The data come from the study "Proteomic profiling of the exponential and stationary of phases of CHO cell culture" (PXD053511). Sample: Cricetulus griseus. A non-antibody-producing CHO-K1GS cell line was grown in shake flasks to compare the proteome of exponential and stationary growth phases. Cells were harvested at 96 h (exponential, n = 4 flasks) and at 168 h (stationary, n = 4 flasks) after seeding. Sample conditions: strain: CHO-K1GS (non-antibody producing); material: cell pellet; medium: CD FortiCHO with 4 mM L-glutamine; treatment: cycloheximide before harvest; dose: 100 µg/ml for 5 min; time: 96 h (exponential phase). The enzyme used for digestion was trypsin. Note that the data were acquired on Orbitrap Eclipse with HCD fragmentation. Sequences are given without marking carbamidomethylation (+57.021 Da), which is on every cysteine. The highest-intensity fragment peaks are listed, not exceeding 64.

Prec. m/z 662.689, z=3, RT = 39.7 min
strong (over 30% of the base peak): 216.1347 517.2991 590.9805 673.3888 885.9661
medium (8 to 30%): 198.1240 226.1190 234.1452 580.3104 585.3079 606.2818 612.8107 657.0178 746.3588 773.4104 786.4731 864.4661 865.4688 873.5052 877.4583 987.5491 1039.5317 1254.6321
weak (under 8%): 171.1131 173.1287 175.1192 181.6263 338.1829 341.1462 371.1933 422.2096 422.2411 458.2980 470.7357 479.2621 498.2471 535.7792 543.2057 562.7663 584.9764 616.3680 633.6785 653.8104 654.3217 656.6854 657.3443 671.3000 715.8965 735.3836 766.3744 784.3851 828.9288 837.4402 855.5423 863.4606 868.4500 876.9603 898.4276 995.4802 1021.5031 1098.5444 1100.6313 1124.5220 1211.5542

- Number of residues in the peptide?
  The peptide is 19 residues long.

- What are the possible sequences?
  SKPQDSDKLNSLGVPSVSK, confident, 99%

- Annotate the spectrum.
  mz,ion
171.1131,int. LG
198.1240,b(2)-H2O
216.1347,b(2)
226.1190,int. PQ
234.1452,y(2)
341.1462,int. PQD
371.1933,int. PSVS
517.2991,y(5)
543.2057,int. PQDSD
590.9805,y(17)+++
616.3680,y(6)
633.6785,y(18)+++
656.6854,prec-H2O+++
657.0178,prec-NH3+++
657.3443,b(12)++
671.3000,int. PQDSDK
673.3888,y(7)
715.8965,y(14)++
735.3836,b(14)++
773.4104,y(15)++
786.4731,y(8)
828.9288,y(16)-NH3++
837.4402,y(16)++
868.4500,b(17)-NH3++
873.5052,y(9)
876.9603,b(17)++
877.4583,y(17)-NH3++
885.9661,y(17)++
987.5491,y(10)
1100.6313,y(11)